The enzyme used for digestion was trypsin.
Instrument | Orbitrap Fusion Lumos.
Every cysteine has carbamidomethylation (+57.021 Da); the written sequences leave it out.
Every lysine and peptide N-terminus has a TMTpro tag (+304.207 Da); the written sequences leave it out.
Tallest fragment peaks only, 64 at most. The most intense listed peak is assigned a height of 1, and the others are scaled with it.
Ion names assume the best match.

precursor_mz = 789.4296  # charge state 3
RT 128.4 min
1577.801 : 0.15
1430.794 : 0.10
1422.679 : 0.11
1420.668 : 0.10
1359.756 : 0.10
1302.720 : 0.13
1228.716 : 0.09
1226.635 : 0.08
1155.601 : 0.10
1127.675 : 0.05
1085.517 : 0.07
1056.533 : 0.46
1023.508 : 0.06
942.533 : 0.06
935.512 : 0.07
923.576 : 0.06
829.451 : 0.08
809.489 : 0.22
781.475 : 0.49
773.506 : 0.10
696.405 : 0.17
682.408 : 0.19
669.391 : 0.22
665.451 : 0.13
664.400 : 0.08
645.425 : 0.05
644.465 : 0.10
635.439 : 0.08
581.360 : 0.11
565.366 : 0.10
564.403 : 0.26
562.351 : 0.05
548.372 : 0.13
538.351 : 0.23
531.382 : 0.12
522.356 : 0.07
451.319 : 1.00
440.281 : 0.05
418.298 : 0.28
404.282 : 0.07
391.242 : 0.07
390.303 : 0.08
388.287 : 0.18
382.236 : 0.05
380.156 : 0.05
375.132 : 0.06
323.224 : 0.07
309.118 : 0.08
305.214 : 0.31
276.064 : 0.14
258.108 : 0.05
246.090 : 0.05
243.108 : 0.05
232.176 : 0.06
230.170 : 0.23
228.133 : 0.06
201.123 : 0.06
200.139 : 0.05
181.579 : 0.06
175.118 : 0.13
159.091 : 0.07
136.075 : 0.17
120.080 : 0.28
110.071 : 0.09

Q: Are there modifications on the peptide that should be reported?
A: The answer is no.

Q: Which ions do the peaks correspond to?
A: y1 +K at 451.319, y2 +S at 538.351, y3 +M at 669.391, b1 +L at 418.298, b2 +Y at 581.360, b3 +T at 682.408, b4 +V at 781.475, b6 +CD at 1056.533, b7 +V at 1155.601, b8 +A at 1226.635, b3-H2O at 664.400, a1 at 390.303, NI-CO internal at 200.139, TV internal at 201.123, NI internal at 228.133, MN internal at 246.090, CD internal at 276.064, VCD internal at 375.132, immonium Y at 136.075, tag ion at 305.214

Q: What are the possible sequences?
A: LYTVCDVAMNIIMSK (confident, 99%)

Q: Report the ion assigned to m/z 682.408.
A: m/z 682.408 is b3: the first 3 residues (LYT), charge 1+.

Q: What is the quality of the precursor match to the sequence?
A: The m/z should be 789.4308 in theory, so the error is -1.5 ppm.

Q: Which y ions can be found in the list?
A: y1, y2 and y3.

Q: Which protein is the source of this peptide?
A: Sister chromatid cohesion protein PDS5 homolog B (Pds5b, Q4VA53), residues 1065 to 1079.